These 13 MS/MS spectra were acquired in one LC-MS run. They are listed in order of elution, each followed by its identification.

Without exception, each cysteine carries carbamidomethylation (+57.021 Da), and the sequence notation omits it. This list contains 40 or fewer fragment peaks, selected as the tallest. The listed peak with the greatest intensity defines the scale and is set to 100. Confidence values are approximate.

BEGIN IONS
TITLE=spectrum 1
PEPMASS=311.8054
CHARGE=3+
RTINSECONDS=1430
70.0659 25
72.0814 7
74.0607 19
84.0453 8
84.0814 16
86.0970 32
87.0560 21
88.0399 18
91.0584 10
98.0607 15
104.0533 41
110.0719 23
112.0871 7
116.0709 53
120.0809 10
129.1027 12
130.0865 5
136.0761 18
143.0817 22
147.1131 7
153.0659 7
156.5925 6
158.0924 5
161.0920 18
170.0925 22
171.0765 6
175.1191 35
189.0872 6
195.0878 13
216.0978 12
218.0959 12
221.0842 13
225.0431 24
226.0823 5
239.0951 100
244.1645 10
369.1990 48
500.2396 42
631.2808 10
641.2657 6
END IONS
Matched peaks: 74.0607 [immonium T] | 87.0560 [immonium N] | 104.0533 [immonium M] | 110.0719 [immonium H] | 112.0871 [immonium R-NH3] | 156.5925 [y(2) 2+] | 158.0924 [y(1)-NH3] | 161.0920 [a(2)] | 171.0765 [b(2)-H2O] | 175.1191 [y(1)] | 189.0872 [b(2)] | 369.1990 [y(3)] | 500.2396 [y(4)] | 631.2808 [y(5)]
Plausible peptides:
1) STNMMGHR - confident, 99%
Error: -1.4 ppm
Backbone bonds with an ion: 6 of 7

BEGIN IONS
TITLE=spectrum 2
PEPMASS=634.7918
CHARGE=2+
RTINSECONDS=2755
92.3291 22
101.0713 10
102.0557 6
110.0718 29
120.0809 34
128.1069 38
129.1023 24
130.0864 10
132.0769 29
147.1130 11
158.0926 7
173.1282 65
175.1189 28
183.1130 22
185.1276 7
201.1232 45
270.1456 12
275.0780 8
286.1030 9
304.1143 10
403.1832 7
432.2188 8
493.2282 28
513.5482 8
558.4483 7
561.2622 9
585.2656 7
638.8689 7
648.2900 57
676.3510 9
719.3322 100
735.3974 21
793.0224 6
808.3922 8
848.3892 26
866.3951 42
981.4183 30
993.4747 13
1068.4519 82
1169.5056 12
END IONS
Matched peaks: 101.0713 [immonium Q] | 102.0557 [immonium E] | 120.0809 [immonium F] | 158.0926 [y(1)-NH3] | 173.1282 [a(2)] | 175.1189 [y(1)] | 183.1130 [b(2)-H2O] | 201.1232 [b(2)] | 270.1456 [b(3)-H2O] | 286.1030 [int(TSD-H2O)] | 304.1143 [int(TSD)] | 403.1832 [b(4)] | 432.2188 [y(3)] | 561.2622 [y(4)] | 585.2656 [y(10) 2+] | 648.2900 [y(5)] | 719.3322 [y(6)] | 848.3892 [y(7)-H2O] | 866.3951 [y(7)] | 981.4183 [y(8)] | 1068.4519 [y(9)] | 1169.5056 [y(10)]
Plausible peptides:
1) VTSDFASEQER - confident, 99%
Error: +0.8 ppm
Backbone bonds with an ion: 9 of 10

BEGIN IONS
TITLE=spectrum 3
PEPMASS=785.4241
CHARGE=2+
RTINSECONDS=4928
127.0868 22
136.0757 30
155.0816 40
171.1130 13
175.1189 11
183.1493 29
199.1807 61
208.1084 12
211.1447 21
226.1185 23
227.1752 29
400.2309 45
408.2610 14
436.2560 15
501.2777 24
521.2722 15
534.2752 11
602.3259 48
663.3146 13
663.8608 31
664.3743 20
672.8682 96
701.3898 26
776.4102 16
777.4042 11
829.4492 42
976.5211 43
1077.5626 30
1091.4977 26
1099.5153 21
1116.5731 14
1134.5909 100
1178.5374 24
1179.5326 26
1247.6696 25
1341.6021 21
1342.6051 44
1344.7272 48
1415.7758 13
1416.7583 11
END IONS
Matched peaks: 127.0868 [a(2)] | 155.0816 [b(2)] | 171.1130 [int(LG)] | 175.1189 [y(1)] | 183.1493 [int(PL-CO)] | 208.1084 [b(3)-H2O] | 211.1447 [int(PL)] | 226.1185 [b(3)] | 400.2309 [y(3)] | 408.2610 [a(5)] | 436.2560 [b(5)] | 501.2777 [y(4)] | 602.3259 [y(5)] | 663.8608 [y(12)-H2O 2+] | 672.8682 [y(12) 2+] | 701.3898 [y(6)] | 776.4102 [precursor-H2O 2+] | 829.4492 [y(7)] | 976.5211 [y(8)] | 1077.5626 [y(9)] | 1116.5731 [y(10)-H2O] | 1134.5909 [y(10)] | 1247.6696 [y(11)] | 1344.7272 [y(12)] | 1415.7758 [y(13)]
Plausible peptides:
1) GPAPLGTFQVTTPQR - confident, 99%
Error: +1.6 ppm
Backbone bonds with an ion: 12 of 14
Probable second peptide in the scan: IIYSGEELECNLK, 2+, precursor 784.39. Ions: 227.1752 [b(2)] | 663.3146 [y(5)] | 1091.4977 [y(9)] | 1178.5374 [y(10)] | 1341.6021 [y(11)]

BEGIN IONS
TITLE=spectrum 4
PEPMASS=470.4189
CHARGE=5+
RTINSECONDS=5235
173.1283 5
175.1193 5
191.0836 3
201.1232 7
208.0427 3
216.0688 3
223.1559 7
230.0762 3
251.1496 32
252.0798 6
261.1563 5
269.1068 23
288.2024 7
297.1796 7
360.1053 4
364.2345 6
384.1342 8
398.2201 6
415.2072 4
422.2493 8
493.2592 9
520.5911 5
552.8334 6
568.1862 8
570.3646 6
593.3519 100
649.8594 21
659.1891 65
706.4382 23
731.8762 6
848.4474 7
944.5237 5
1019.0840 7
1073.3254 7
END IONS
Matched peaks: 175.1193 [y(1)] | 223.1559 [int(LH-CO)] | 230.0762 [int(ND)] | 251.1496 [int(LH)] | 269.1068 [b(2)] | 288.2024 [y(2)] | 297.1796 [y(5) 2+] | 360.1053 [int(DDE)] | 364.2345 [int(LHL)] | 384.1342 [b(3)] | 398.2201 [int(FLH)] | 422.2493 [y(7) 2+] | 593.3519 [y(5)] | 659.1891 [b(5)] | 706.4382 [y(6)] | 731.8762 [y(12) 2+]
Plausible peptides:
1) MHDCDINDDEFLHLPAHLR - confident, 99%
Error: +4.6 ppm
Backbone bonds with an ion: 9 of 18

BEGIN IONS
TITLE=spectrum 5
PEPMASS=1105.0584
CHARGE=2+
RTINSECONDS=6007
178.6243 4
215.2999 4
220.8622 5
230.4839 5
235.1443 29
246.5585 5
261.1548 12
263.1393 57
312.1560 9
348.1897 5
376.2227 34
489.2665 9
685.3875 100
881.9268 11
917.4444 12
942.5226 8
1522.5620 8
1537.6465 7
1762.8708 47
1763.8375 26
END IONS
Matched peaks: 235.1443 [a(2)] | 261.1548 [y(2)] | 263.1393 [b(2)] | 312.1560 [int(PVD)] | 348.1897 [int(YLA)] | 376.2227 [b(3)] | 489.2665 [y(4)] | 685.3875 [y(6)] | 881.9268 [y(17) 2+] | 917.4444 [y(18) 2+] | 942.5226 [y(9)]
Plausible peptides:
1) VYLAPDGTSAEYGSIPVDINK - fairly confident, 90%
Error: +3.3 ppm
Backbone bonds with an ion: 7 of 20

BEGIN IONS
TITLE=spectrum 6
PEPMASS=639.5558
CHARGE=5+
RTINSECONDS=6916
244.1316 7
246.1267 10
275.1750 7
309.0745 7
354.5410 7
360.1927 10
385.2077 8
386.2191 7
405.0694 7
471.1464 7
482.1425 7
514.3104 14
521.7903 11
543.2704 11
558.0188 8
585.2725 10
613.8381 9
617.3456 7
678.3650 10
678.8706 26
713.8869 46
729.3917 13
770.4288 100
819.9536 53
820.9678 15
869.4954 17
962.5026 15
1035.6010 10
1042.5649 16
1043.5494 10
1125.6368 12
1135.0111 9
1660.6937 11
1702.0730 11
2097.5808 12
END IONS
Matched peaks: 244.1316 [int(DK)] | 385.2077 [int(LAEA)] | 386.2191 [y(3)] | 514.3104 [y(4)] | 521.7903 [y(9) 2+] | 613.8381 [y(11) 2+] | 678.3650 [y(12) 2+] | 713.8869 [y(13) 2+] | 770.4288 [y(14) 2+] | 819.9536 [y(15) 2+] | 869.4954 [y(16) 2+] | 1042.5649 [y(9)]
Plausible peptides:
1) LVLGKPLGEGCFGQVVLAEAIGLDKDKPNR - fairly confident, 90%
Error: +3.0 ppm
Backbone bonds with an ion: 9 of 29

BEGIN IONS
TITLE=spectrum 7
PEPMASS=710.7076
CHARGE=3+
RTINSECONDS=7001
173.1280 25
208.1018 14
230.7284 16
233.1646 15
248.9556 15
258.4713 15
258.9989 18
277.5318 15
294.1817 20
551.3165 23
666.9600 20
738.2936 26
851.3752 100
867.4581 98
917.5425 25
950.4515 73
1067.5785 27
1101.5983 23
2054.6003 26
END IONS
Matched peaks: 294.1817 [y(2)] | 551.3165 [y(5)] | 738.2936 [b(7)] | 851.3752 [b(8)] | 867.4581 [y(8)] | 950.4515 [b(9)] | 1067.5785 [y(10)]
Plausible peptides:
1) NDWHGGAIVLSLSQTGSLFK - fairly confident, 90%
Error: +4.9 ppm
Backbone bonds with an ion: 7 of 19

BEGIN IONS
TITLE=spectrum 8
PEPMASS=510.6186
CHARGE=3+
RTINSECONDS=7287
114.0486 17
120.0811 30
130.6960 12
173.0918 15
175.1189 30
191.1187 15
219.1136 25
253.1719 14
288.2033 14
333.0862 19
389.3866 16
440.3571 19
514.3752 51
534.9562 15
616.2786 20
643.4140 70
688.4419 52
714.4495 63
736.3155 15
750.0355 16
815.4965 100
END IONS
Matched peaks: 173.0918 [int(TA)] | 175.1189 [y(1)] | 288.2033 [y(2)] | 333.0862 [int(CGD)] | 514.3752 [y(4)] | 616.2786 [b(6)] | 643.4140 [y(5)] | 714.4495 [y(6)] | 815.4965 [y(7)]
Plausible peptides:
1) ACGDVLVTAELILR - confident, 99%
Error: +3.7 ppm
Backbone bonds with an ion: 7 of 13

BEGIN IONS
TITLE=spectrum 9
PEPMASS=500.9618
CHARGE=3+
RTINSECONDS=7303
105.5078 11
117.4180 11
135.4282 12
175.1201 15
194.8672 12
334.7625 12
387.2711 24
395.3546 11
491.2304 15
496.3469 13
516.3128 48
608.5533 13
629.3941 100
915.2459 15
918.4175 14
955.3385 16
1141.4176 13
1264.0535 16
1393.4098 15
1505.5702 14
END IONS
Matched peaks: 175.1201 [y(1)] | 387.2711 [y(3)] | 516.3128 [y(4)] | 629.3941 [y(5)]
Plausible peptides:
1) LTTNTDLILEVLR - fairly confident, 90%
Error: +5.1 ppm
Backbone bonds with an ion: 4 of 12

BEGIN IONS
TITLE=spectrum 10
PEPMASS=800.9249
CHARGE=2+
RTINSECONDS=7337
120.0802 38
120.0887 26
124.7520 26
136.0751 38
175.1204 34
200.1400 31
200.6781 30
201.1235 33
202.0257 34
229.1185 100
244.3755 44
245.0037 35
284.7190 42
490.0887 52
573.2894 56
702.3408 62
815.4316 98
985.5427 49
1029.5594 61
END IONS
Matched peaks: 175.1204 [y(1)] | 201.1235 [a(2)] | 229.1185 [b(2)] | 573.2894 [y(5)] | 702.3408 [y(6)] | 815.4316 [y(7)] | 1029.5594 [y(9)]
Plausible peptides:
1) DLLTETLLESPVDR - fairly confident, 90%
Error: -0.2 ppm
Backbone bonds with an ion: 6 of 13

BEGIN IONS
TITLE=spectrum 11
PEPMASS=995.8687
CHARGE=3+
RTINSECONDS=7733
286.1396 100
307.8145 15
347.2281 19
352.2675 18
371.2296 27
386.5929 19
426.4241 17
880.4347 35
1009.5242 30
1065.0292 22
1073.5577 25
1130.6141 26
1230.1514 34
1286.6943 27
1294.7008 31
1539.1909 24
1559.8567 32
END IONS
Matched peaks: 286.1396 [b(3)] | 347.2281 [y(3)] | 880.4347 [y(8)] | 1009.5242 [y(18) 2+] | 1065.0292 [y(19)-NH3 2+] | 1073.5577 [y(19) 2+] | 1230.1514 [y(22) 2+]
Plausible peptides:
1) VADIQSLLQSNEKPLELQVMESSVLSK - fairly confident, 90%
Error: +3.4 ppm
Backbone bonds with an ion: 6 of 26

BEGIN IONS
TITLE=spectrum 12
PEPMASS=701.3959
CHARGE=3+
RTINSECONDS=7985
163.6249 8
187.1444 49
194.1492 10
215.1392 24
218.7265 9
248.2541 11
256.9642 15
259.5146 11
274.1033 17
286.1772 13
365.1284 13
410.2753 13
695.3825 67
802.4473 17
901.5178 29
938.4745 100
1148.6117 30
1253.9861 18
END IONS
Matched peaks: 187.1444 [a(2)] | 215.1392 [b(2)] | 286.1772 [b(3)] | 695.3825 [y(5)] | 938.4745 [y(7)] | 1148.6117 [y(9)]
Plausible peptides:
1) TLAVITAIGNPLNEPLFYR - fairly confident, 90%
Error: +4.1 ppm
Backbone bonds with an ion: 5 of 18

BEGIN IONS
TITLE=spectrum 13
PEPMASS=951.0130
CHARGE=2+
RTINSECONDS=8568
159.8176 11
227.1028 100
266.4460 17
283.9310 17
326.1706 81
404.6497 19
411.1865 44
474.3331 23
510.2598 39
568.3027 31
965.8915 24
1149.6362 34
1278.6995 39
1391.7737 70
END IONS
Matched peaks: 227.1028 [int(PE)] | 411.1865 [b(4)] | 474.3331 [y(4)] | 510.2598 [b(5)] | 568.3027 [int(PEVLE)] | 1149.6362 [y(11)] | 1278.6995 [y(12)] | 1391.7737 [y(13)]
Plausible peptides:
1) [+42.0106]-AAPEVLESDVSSSITLLK - fairly confident, 90%
Error: +3.9 ppm
Backbone bonds with an ion: 5 of 17

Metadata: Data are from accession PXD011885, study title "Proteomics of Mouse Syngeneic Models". The sample derives from Mus musculus. Lysis in 100 mM sodium carbonate; 20,000 g pellet as membrane fraction solubilised in RIPA; FASP digestion with trypsin/LysC; nano-LC C18 EASY-Spray column on Q Exactive, label-free (LFQ). The sample: strain: LLCsr; tumor type: lung cancer; extract: membrane-enriched fraction. Digestion protease: trypsin. How were the spectra acquired? On Q Exactive, using HCD.